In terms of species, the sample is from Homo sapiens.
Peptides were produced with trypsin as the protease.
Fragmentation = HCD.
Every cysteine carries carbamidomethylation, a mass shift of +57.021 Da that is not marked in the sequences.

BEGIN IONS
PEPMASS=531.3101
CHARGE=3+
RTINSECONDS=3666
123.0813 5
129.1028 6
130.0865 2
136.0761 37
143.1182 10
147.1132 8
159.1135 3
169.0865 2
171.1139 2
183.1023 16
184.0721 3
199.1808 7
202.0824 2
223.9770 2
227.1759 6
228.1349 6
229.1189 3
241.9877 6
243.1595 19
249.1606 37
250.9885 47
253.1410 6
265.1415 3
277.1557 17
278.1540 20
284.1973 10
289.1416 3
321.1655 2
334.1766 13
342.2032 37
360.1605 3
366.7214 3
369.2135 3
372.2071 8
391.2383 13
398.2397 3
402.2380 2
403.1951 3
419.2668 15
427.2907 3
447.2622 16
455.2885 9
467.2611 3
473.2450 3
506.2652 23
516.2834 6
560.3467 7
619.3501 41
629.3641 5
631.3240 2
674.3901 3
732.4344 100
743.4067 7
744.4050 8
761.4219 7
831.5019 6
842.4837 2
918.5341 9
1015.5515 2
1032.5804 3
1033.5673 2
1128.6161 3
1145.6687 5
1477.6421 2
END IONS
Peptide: YLGILNSVLLDLMK - very strong
Mods: none; Formula: C74H126N16O20S; Calculated monoisotopic mass: 1590.9055 Da; Mass error: +1.9 ppm; Share of listed intensity explained: 76%; Cleavages seen: 12 of 13; From protein: Cyclin-dependent kinase-like 5 (CDKL5, O76039); Location: 262-275; Taxon: Homo sapiens
Fragment annotation: 129.1028 = y1-H2O | 130.0865 = y1-NH3 | 136.0761 = immonium Y | 143.1182 = internal LG-CO | 147.1132 = y1 | 171.1139 = internal LG | 184.0721 = internal NS-H2O | 199.1808 = internal IL-CO | 202.0824 = internal NS | 227.1759 = internal IL | 228.1349 = internal LN | 229.1189 = internal LD | 249.1606 = a2 | 277.1557 = b2 | 278.1540 = y2 | 284.1973 = internal LGI | 334.1766 = b3 | 342.2032 = internal LLD | 360.1605 = internal DLM | 366.7214 = y6++ | 391.2383 = y3 | 398.2397 = internal GILN | 419.2668 = a4 | 447.2622 = b4 | 455.2885 = internal LLDL | 473.2450 = internal LDLM | 506.2652 = y4 | 560.3467 = b5 | 619.3501 = y5 | 674.3901 = b6 | 732.4344 = y6 | 743.4067 = b7-H2O | 761.4219 = b7 | 831.5019 = y7 | 842.4837 = b8-H2O | 918.5341 = y8 | 1015.5515 = y9-NH3 | 1032.5804 = y9 | 1145.6687 = y10